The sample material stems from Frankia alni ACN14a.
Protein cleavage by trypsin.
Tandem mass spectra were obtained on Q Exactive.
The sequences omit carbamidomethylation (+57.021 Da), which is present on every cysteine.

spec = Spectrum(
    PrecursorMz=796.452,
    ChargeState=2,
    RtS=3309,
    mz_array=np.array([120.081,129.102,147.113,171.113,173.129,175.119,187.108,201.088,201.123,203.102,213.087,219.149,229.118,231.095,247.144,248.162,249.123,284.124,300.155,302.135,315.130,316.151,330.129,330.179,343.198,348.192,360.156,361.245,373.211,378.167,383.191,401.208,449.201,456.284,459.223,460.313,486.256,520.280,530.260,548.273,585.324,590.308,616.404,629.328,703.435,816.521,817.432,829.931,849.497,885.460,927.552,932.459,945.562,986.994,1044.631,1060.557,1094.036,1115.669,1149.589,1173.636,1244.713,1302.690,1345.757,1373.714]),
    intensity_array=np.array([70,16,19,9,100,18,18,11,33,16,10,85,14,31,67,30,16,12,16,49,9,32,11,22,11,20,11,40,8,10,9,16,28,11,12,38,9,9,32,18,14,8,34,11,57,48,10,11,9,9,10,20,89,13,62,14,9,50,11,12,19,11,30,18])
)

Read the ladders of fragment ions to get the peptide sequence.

Precursor record: m/z 796.452 | charge 2+ | neutral mass 1590.889 Da.

Stepping through the y ions from the C-terminus, beginning from water plus a proton (19.018):
y1 147.113: +128.095 = K
y2 248.162: +101.049 = T
y3 361.245: +113.083 = L/I
y4 460.313: +99.068 = V
y? 616.404: +156.091 = a gap that may be R, or G + V (this step gives no order)
y? 703.435: +87.031 = S
y? 816.521: +113.086 = L/I
y? 945.562: +129.041 = E
y? 1044.631: +99.069 = V
y? 1115.669: +71.038 = A
y? 1244.713: +129.044 = E
y? 1345.757: +101.044 = T
MH+ minus the last y ion: 246.14 = a gap that may be F + V (this step gives no order)

b series, read from the N-terminus, starting from a proton (1.007):
b2 247.144: +246.137 = a gap that may be F + V (this step gives no order)
b3 348.192: +101.048 = T
b5 548.273: +200.081 = a gap that may be A + E (this step gives no order)

These steps get as far as <246.137>TEAVELS<156.091>VLTK, leaving the gaps open. Mass does not tell L from I, so L stands for either.

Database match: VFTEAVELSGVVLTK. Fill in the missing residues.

The gap of 246.137 is VF, calculated 246.137.
The gap of 156.091 is GV, calculated 156.090.
The peptide's calculated mass is 1590.887 Da.

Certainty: high, 99%
Fragment ions: immonium F at 120.081, y1-H2O at 129.102, y1 at 147.113, internal-AV at 171.113, internal-EA at 201.088, a2 at 219.149, internal-VE at 229.118, b2 at 247.144, y2 at 248.162, internal-FT at 249.123, internal-TEA-H2O at 284.124, internal-EAV at 300.155, internal-TEA at 302.135, b3-H2O at 330.179, internal-SGVV at 343.198, b3 at 348.192, internal-FTE-H2O at 360.156, y3 at 361.245, internal-FTE at 378.167, internal-FTEA at 449.201, b4-H2O at 459.223, y4 at 460.313, a5 at 520.280, b5-H2O at 530.260, b5 at 548.273, y6 at 616.404, b6-H2O at 629.328, y7 at 703.435, y8 at 816.521, y9-H2O at 927.552, y9 at 945.562, y10 at 1044.631, y11 at 1115.669, y12 at 1244.713, y13 at 1345.757
Probable second peptide in the scan: SIDVDAQGEVAELKDNINAMVR (3+, m/z 796.40): y1 at 175.119, b2 at 201.123, b3 at 316.151, y5 at 590.308, y7 at 817.432, y8 at 932.459, y9 at 1060.557, y10 at 1173.636, y11 at 1302.690, y12 at 1373.714